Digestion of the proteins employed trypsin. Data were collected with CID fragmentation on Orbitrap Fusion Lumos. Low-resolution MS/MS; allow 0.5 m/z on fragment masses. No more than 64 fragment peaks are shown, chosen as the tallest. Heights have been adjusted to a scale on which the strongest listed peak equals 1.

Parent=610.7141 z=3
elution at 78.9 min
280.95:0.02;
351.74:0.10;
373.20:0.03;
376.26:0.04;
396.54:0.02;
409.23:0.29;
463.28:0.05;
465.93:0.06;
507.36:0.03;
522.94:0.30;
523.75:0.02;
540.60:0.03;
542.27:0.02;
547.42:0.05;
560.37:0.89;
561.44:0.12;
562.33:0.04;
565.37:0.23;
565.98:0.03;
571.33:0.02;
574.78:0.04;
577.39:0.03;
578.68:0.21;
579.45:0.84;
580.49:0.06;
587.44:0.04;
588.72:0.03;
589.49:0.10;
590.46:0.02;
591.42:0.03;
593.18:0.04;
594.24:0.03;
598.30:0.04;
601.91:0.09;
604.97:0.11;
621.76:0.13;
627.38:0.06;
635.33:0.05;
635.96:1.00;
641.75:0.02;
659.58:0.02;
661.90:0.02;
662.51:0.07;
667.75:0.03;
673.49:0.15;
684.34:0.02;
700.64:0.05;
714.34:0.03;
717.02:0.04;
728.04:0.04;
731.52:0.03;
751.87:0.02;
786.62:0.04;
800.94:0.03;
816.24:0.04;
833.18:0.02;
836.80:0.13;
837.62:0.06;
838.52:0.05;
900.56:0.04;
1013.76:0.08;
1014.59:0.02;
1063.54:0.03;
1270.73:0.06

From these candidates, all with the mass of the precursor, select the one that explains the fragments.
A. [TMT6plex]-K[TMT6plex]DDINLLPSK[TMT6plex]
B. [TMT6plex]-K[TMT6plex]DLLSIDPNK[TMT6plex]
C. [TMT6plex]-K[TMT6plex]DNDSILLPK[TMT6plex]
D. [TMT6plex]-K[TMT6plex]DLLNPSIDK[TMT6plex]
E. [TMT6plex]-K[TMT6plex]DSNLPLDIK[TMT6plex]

A

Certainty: 0.99
Fragment assignments:
b7^2 635.96
y3 560.37
b6^2 579.45
b5^2 522.94
b3^2 409.23
y4 673.49
y3 iso1 561.44
p-H2O^3 604.97
b2^2 351.74
y7 1013.76
b7 1270.73
y2 463.28
b9^2 728.04
y1 376.26
b1 587.44
y5 786.62
y6 900.56
y7^2 507.36
y7 iso1 1014.59